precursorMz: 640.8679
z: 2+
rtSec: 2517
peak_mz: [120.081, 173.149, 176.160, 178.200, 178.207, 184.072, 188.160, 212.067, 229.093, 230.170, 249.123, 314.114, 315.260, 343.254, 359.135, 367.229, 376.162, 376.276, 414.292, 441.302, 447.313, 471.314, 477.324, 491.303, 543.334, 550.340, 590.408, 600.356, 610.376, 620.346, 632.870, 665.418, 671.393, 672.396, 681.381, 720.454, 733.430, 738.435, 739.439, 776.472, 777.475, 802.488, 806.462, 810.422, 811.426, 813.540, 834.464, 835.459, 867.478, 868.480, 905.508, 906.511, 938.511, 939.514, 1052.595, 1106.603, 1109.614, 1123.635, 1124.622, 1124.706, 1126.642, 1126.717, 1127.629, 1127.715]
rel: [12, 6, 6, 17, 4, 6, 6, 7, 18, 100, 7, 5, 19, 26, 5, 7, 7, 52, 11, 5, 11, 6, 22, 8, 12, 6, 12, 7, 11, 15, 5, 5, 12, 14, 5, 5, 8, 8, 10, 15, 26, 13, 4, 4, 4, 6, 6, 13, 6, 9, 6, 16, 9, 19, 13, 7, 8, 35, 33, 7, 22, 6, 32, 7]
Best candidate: [+229.1629]-LQEMSSK[+229.1629] [0.95]
Precursor error: +0.1 ppm
Share of listed intensity explained: 28%
Organism: Mus musculus
Precursor neutral mass: 1279.721 Da
Assigned peaks:
y1: 376.276
y3: 550.340
y4: 681.381
y5: 810.422
b1: 343.254
b2: 471.314
b3: 600.356
a1: 315.260
cleaved tag: 230.170
y5 iso1: 811.426
Another precursor seems to contribute: [+229.1629]-LAEQYAK[+229.1629] [z=2] - b2 414.292, y2 447.313, b3 543.334, y3 610.376, b4 671.393, y4 738.435, y5 867.478, y6 938.511

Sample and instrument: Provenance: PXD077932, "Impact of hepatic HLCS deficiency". The sample originates from Mus musculus. Conditions of this sample: run type: fraction series; material: liver; genotype: Hlcs floxed; time: 24 h fasted; tmt mix: eGFP-injected control and iCre-injected Hlcs liver knockout; fraction: 7. The sample was digested using trypsin. For these measurements the instrument was Orbitrap Fusion Lumos and fragmentation was done by HCD.